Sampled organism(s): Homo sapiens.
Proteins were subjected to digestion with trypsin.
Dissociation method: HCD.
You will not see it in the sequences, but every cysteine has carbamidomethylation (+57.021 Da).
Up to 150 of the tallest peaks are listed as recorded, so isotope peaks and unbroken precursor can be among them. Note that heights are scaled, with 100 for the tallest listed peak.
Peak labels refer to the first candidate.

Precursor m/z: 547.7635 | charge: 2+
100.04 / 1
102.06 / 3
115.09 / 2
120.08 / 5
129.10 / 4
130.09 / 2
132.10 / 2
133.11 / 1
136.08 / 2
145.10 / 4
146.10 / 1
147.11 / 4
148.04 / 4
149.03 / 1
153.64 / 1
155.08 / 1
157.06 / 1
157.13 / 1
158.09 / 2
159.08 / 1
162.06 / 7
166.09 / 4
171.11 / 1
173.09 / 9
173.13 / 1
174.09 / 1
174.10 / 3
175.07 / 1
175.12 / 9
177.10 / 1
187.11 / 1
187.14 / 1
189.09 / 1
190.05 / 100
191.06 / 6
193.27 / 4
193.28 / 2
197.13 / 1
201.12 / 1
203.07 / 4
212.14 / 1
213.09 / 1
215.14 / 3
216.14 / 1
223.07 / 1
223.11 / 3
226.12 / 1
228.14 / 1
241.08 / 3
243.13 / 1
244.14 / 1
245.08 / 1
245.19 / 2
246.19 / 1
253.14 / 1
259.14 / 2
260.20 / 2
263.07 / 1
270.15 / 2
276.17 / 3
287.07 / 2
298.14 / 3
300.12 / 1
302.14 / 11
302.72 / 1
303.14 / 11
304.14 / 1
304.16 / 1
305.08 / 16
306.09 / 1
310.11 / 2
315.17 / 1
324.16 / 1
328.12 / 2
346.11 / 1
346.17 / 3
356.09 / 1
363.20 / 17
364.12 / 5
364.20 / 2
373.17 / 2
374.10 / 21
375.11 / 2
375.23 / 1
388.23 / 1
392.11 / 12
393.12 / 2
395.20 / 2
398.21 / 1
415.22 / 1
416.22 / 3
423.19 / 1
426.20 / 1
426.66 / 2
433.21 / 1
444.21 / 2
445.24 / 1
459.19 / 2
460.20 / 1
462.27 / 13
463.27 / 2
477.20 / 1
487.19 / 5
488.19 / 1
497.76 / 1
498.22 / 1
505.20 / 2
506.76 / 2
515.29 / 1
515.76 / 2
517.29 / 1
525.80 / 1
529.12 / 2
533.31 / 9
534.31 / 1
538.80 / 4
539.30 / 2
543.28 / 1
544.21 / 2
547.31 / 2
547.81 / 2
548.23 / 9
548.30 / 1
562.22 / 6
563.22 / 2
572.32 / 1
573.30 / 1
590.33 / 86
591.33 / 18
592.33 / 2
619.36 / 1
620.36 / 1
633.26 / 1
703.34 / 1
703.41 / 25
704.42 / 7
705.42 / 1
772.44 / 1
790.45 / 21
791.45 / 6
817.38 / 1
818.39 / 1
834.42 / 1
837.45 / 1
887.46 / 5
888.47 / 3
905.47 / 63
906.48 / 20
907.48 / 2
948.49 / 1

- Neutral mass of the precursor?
  1093.512 Da, where the mass equals 2 times (m/z − 1.00728).

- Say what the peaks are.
  y1 +R (175.12); y2 +T (276.17); y3 +S (363.20); y4 +V (462.27); y5 +A (533.31); y6 +G (590.33); y7 +L (703.41); y8 +S (790.45); y9 +D (905.47); b1 +[Acetyl]-M[Oxidation] (190.05); b2 +D (305.08); b3 +S (392.11); b4 +L (505.20); b5 +G (562.22); b6 +A (633.26); y1-NH3 (158.09); y2-NH3 (259.14); y3-NH3 (346.17); y4-NH3 (445.24); y5-H2O (515.29); y6-H2O (572.32); y6-NH3 (573.30); y8-H2O (772.44); y9-H2O (887.46); b2-CH4SO (241.08); b2-H2O (287.07); b3-CH4SO (328.12); b3-H2O (374.10); b4-H2O (487.19); b5-CH4SO (498.22); b5-H2O (544.21); a1 (162.06); a3 (364.12); a4 (477.20); precursor-CH4SO 2+ (515.76); internal LG (171.11); internal SL-CO (173.13); internal DS-CO (175.07); internal VS (187.11); internal ST (189.09); internal SL (201.12); internal DS (203.07); internal GAV (228.14); internal GAVS (315.17); internal DSLG (373.17); b1 isotope (191.06); b2 isotope (306.09); y3 isotope (364.20); b3-H2O isotope (375.11); b3 isotope (393.12); y4 isotope (463.27); b4-H2O isotope (488.19); y5 isotope (534.31); b5 isotope (563.22); y6 isotope (591.33); y6 2nd isotope (592.33); y7 isotope (704.42); y7 2nd isotope (705.42); y8 isotope (791.45); y9-H2O isotope (888.47); y9 isotope (906.48); y9 2nd isotope (907.48)

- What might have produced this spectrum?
  [Acetyl]-M[Oxidation]DSLGAVSTR
Assignment confidence: confident

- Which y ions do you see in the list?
  y1, y2, y3, y4, y5, y6, y7, y8 and y9.

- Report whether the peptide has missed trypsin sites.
  The peptide contains none.

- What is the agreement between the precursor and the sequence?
  By calculation the m/z is 547.7610, which means an error of +4.6 ppm.